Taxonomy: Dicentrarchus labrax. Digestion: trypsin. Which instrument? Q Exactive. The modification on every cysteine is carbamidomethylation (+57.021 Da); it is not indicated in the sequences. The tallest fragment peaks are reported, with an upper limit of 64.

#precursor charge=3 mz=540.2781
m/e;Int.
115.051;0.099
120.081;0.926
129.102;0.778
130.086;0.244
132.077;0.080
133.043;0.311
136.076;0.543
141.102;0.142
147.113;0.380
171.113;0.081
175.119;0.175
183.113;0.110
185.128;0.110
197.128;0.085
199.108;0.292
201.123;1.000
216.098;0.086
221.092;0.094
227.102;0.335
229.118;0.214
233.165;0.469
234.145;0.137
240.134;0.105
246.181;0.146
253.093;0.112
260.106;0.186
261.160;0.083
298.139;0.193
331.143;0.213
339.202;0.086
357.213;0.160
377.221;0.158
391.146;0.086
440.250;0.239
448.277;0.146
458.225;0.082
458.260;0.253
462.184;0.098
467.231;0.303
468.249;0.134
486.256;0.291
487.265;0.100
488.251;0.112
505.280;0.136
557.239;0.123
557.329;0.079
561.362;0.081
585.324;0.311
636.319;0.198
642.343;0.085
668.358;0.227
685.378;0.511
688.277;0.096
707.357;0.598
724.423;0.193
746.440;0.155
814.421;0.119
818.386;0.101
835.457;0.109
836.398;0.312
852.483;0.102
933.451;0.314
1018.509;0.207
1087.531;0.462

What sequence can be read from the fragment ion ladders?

Converting the precursor at m/z 540.2781 (3+) to neutral mass gives 1617.812 Da.

y ladder (C-terminus first), start = water + proton (19.018):
y1 147.113: +128.095 = K
y2 246.181: +99.068 = V
y3 377.221: +131.040 = M
y4 505.280: +128.059 = Q
y5 636.319: +131.039 = M
y6 707.357: +71.038 = A
y7 836.398: +129.041 = E
y8 933.451: +97.053 = P
Step from the last y ion to MH+: 685.37 = a gap (residues unknown)

With a proton (1.007) as the starting point, the b ladder from the N-terminus reads:
b2 229.118: +228.111 = maybe D + L/I, or E + V, or M + P; order not shown
b3 357.213: +128.095 = K
b4 486.256: +129.043 = E
b5 585.324: +99.068 = V

Given the precursor mass, the b ion at 585.324 and the y ion at 933.451 break bonds that are 101.05 apart: T

What the steps support is <228.111>KEVTPEAMQMVK; they leave the rest open.

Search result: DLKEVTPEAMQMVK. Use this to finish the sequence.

The gap of 228.111 is DL, calculated 228.111.
The peptide's calculated mass is 1617.811 Da.

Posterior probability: 99%
Ions assigned: 129.102 [y1-H2O], 130.086 [y1-NH3], 147.113 [y1], 201.123 [a2], 229.118 [b2], 246.181 [y2], 298.139 [int. PEA], 331.143 [int. AMQ], 339.202 [b3-H2O], 357.213 [b3], 377.221 [y3], 391.146 [int. MQM], 458.225 [y8-H2O++], 458.260 [a4], 462.184 [int. AMQM], 467.231 [y8++], 468.249 [b4-H2O], 486.256 [b4], 488.251 [y4-NH3], 505.280 [y4], 557.239 [int. PEAMQ], 557.329 [a5], 585.324 [b5], 636.319 [y5], 668.358 [b6-H2O], 688.277 [int. PEAMQM], 707.357 [y6], 818.386 [y7-H2O], 836.398 [y7], 933.451 [y8]